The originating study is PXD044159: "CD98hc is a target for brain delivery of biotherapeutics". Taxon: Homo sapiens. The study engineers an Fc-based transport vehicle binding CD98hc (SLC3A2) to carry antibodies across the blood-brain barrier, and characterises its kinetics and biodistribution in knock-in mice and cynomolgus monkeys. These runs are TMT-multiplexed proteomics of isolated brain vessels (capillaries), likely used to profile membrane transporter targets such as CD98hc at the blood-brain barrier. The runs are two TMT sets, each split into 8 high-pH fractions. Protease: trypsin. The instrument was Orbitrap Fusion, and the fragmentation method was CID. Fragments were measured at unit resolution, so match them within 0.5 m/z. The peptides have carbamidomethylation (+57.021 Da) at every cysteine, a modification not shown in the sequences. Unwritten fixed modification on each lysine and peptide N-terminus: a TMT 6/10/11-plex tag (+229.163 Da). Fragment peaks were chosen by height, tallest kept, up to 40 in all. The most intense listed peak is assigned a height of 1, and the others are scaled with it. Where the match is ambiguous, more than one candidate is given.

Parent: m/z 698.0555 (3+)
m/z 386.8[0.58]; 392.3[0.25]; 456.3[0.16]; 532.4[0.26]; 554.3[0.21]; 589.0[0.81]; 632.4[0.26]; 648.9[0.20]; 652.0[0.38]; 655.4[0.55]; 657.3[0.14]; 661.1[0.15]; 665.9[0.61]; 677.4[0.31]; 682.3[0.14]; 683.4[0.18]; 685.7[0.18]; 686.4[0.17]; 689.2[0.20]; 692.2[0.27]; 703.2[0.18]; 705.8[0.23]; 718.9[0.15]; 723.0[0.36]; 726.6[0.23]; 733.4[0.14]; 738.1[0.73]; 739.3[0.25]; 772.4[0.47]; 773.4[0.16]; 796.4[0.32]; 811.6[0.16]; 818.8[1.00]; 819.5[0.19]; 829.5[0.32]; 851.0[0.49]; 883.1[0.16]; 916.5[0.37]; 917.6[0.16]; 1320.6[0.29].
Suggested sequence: GPP(+15.99)GGQGPP(+15.99)GLSGP(+15.99)P(+15.99)GIK
Certainty: 35%
Not ruled out: another sequence or form 65%
Observed mass: 2091.145 Da
Fragment assignments: 386.8: y5^2+ | 532.4: b10^2+ | 554.3: b4 | 589.0: b11^2+ | 632.4: b12^2+ | 648.9: y11^2+ | 652.0: b13-H2O^2+ | 661.1: b13^2+ | 677.4: y12^2+ | 692.2: parent-H2O^3+ | 772.4: y5 | 773.4: y5 M+1 | 796.4: b7 | 829.5: y6 | 916.5: y7 | 917.6: y7 M+1 | 1320.6: b13